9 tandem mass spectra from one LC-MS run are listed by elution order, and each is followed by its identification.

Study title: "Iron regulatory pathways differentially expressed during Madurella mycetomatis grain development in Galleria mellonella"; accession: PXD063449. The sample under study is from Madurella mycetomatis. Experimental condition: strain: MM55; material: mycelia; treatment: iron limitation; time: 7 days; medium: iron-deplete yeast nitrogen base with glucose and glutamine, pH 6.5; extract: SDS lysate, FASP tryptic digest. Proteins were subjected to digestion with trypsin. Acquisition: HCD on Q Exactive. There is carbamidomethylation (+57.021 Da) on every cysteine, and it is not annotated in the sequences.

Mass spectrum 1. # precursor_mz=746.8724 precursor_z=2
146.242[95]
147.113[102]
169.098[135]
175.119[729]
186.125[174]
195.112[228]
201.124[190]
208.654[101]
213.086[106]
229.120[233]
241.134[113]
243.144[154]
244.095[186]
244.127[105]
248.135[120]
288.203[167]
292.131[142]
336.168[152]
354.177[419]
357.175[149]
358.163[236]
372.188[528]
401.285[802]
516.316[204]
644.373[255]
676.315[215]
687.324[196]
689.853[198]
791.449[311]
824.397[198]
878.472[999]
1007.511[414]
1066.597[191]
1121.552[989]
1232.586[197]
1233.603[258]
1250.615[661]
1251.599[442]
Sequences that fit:
1) GGKENESFQDLLR	0.99
PTMs: none
Labelled peaks: 175.119 is y1; 186.125 is GK internal; 201.124 is DL-CO internal; 229.120 is DL internal; 243.144 is b3; 244.095 is EN internal; 288.203 is y2; 354.177 is b4-H2O; 357.175 is QDL internal; 372.188 is b4; 401.285 is y3; 516.316 is y4; 644.373 is y5; 689.853 is y11²⁺; 791.449 is y6; 878.472 is y7; 1007.511 is y8; 1121.552 is y9; 1232.586 is y10-H2O; 1250.615 is y10

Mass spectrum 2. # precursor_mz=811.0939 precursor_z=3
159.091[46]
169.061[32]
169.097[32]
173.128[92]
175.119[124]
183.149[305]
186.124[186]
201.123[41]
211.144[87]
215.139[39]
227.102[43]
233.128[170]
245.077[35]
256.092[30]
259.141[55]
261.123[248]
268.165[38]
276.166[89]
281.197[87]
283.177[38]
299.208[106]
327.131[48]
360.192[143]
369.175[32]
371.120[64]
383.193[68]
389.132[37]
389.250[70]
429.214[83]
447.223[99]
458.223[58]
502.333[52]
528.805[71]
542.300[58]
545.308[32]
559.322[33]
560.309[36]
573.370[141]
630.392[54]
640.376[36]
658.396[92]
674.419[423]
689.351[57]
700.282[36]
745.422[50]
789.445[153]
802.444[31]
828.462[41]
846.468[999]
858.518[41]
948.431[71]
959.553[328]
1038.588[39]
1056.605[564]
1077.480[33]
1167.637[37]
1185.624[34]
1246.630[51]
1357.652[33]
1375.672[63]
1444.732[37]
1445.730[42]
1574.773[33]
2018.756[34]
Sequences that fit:
1) GKIPYVSIEGSDEPIGDTALITR	0.99
PTMs: none
Labelled peaks: 169.097 is b2-NH3; 173.128 is SI-CO internal; 175.119 is y1; 183.149 is IP-CO internal; 186.124 is b2; 201.123 is SI internal; 211.144 is IP internal; 215.139 is IT internal; 227.102 is EP internal; 233.128 is PY-CO internal; 245.077 is DE internal; 259.141 is y2-NH3; 261.123 is PY internal; 268.165 is PIG internal; 276.166 is y2; 281.197 is b3-H2O; 299.208 is b3; 360.192 is PYV internal; 383.193 is PIGD internal; 389.132 is EGSD internal; 389.250 is y3; 447.223 is PYVS internal; 502.333 is y4; 528.805 is y10²⁺; 542.300 is b5-NH3; 559.322 is b5; 560.309 is PYVSI internal; 573.370 is y5; 640.376 is b6-H2O; 658.396 is b6; 674.419 is y6; 689.351 is PYVSIE internal; 745.422 is b7; 789.445 is y7; 828.462 is y8-H2O; 846.468 is y8; 959.553 is y9; 1038.588 is y10-H2O; 1056.605 is y10; 1167.637 is y11-H2O; 1246.630 is b12; 1357.652 is b13-H2O; 1375.672 is b13; 1444.732 is y14; 1445.730 is y14 M+1

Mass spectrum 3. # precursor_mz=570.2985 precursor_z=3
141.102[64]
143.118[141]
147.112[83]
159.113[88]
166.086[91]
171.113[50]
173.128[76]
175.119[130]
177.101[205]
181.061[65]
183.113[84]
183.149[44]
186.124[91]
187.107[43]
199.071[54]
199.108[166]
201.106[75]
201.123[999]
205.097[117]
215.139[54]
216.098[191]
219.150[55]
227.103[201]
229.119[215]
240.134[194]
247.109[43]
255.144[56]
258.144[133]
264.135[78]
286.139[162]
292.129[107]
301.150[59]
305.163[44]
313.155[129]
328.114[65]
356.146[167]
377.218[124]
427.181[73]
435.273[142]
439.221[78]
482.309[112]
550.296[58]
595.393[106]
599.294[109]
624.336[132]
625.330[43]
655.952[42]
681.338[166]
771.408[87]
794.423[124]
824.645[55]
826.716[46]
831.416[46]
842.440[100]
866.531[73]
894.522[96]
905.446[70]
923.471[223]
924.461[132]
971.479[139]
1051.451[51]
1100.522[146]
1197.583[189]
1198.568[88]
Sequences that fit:
1) DLGILPEEAFGKYEK	0.99
PTMs: none
Labelled peaks: 147.112 is y1; 201.123 is a2; 229.119 is b2; 258.144 is a3; 286.139 is b3; 356.146 is PEE internal; 427.181 is PEEA internal; 439.221 is y3; 550.296 is y4-NH3; 599.294 is y10²⁺; 624.336 is y5; 771.408 is y6; 842.440 is y7; 971.479 is y8; 1100.522 is y9; 1197.583 is y10

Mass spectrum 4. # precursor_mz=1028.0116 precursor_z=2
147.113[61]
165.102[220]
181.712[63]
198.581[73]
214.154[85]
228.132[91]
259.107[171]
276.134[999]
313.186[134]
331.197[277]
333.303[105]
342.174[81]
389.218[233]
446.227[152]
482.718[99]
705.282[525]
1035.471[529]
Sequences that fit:
1) FQIIGVAYQPGGSAGYDPSK	0.90
PTMs: none
Labelled peaks: 147.113 is y1; 228.132 is GVA internal; 259.107 is b2-NH3; 276.134 is b2; 313.186 is y3-H2O; 331.197 is y3; 389.218 is b3; 446.227 is y4; 1035.471 is y11

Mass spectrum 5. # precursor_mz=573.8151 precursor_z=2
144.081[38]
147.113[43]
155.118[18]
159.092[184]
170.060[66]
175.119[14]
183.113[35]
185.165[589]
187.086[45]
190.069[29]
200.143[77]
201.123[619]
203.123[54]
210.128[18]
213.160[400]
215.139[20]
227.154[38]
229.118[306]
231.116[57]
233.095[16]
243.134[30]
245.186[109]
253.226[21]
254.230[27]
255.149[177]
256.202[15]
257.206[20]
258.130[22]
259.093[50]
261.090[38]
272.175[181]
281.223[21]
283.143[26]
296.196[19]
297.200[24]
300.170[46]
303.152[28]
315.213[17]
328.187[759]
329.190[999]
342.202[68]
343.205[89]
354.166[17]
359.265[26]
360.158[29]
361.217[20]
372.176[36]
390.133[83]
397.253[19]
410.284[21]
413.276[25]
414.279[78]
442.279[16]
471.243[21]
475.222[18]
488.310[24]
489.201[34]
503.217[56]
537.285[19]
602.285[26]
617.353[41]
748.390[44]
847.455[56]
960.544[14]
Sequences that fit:
1) WLVMEELVK	0.90
PTMs: none
Labelled peaks: 147.113 is y1; 159.092 is W immonium; 272.175 is a2; 300.170 is b2; 359.265 is y3; 488.310 is y4; 617.353 is y5; 748.390 is y6; 847.455 is y7; 960.544 is y8

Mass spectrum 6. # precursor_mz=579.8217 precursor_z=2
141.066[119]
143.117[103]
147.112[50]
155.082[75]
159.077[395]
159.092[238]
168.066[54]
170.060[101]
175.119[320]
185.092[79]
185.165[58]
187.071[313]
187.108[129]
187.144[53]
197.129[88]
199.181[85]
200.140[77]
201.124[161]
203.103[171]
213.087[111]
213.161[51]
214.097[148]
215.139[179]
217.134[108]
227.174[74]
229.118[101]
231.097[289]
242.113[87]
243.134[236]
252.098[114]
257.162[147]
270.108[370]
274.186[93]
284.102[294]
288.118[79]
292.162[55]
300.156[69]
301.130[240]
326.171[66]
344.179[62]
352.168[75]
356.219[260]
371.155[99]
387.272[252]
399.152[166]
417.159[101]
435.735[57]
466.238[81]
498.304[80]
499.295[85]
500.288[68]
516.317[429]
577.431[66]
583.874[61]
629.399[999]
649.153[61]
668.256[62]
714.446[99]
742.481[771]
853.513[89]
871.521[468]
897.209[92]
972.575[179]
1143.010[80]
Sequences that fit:
1) DATEILELVR	0.99
PTMs: none
Labelled peaks: 159.077 is a2; 175.119 is y1; 185.165 is LV-CO internal; 187.071 is b2; 199.181 is IL-CO internal; 203.103 is TE-CO internal; 213.087 is TE-H2O internal; 213.161 is LV internal; 215.139 is EI-CO internal; 227.174 is IL internal; 231.097 is TE internal; 243.134 is EI internal; 257.162 is y2-NH3; 270.108 is b3-H2O; 274.186 is y2; 288.118 is b3; 326.171 is TEI-H2O internal; 344.179 is TEI internal; 356.219 is EIL internal; 387.272 is y3; 399.152 is b4-H2O; 417.159 is b4; 498.304 is y4-H2O; 499.295 is y4-NH3; 516.317 is y4; 629.399 is y5; 742.481 is y6; 853.513 is y7-H2O; 871.521 is y7; 972.575 is y8

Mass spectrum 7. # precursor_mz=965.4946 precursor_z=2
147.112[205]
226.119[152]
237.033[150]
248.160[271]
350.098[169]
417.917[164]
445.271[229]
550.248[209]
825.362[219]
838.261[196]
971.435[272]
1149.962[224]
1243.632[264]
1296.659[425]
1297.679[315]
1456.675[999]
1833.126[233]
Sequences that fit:
1) DDLQDRVEQLEDILTK	0.90
PTMs: none
Labelled peaks: 147.112 is y1; 248.160 is y2; 550.248 is b9²⁺; 825.362 is b7-NH3; 971.435 is b8; 1456.675 is b12

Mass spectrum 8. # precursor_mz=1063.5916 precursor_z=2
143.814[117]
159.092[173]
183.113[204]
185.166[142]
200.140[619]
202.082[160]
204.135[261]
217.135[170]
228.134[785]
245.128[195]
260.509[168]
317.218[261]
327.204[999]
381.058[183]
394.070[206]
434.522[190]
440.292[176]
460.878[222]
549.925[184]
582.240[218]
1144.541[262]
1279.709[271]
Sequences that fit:
1) NLVLTGNQLTELADLDVLGK	0.90
PTMs: none
Labelled peaks: 200.140 is a2; 204.135 is y2; 228.134 is b2; 317.218 is y3; 327.204 is b3; 440.292 is b4; 1279.709 is b12-NH3

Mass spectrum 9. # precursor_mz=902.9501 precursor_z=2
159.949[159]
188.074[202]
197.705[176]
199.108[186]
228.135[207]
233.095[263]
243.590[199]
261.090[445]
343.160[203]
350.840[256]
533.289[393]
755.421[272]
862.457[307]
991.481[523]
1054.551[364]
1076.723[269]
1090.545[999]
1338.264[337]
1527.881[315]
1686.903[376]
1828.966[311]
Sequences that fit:
1) MELNNLVETIDNLMR	0.90
PTMs: none
Labelled peaks: 228.135 is LN internal; 233.095 is a2; 261.090 is b2; 343.160 is IDN internal; 533.289 is y4; 862.457 is y7; 991.481 is y8; 1090.545 is y9